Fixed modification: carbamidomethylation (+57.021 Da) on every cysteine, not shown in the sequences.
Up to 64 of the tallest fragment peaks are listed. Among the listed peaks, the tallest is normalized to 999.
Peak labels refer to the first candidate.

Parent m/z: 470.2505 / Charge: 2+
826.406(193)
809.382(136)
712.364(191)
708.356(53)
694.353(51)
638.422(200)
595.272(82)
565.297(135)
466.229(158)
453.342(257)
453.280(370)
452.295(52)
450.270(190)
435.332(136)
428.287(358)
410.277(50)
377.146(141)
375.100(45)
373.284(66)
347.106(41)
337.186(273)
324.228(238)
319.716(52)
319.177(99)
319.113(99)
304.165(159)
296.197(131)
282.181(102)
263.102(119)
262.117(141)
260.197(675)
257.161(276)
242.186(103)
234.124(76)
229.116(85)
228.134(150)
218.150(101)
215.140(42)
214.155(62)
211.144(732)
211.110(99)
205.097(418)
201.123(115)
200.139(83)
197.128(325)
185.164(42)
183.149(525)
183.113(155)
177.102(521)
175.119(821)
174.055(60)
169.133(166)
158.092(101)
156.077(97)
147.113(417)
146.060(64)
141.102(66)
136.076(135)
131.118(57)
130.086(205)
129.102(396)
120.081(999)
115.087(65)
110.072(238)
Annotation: {"imm. F": 120.081, "y1-H2O": 129.102, "y1-NH3": 130.086, "y1": 147.113, "a2": 200.139, "b2-NH3": 211.110, "b2": 228.134, "y2-H2O": 319.177, "y2": 337.186, "int(NFD)": 377.146, "y3": 450.270, "y4": 565.297, "y5-H2O": 694.353, "y5": 712.364, "y6-NH3": 809.382, "y6": 826.406}
Rank 1: INFDLW(+3.99)K
Probability correct: 0.90
Mods: oxidation to kynurenine on W6
Calculated mass: 938.4862 Da
Mass error: +0.3 ppm
Observed mass: 938.486 Da
Order not shown by the fragments: none

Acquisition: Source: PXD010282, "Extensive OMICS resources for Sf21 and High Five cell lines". Species in the dataset: Spodoptera frugiperda and Trichoplusia ni. Enzyme: trypsin. Processing: isotope clusters collapsed and converted to charge 1; other peaks left as measured.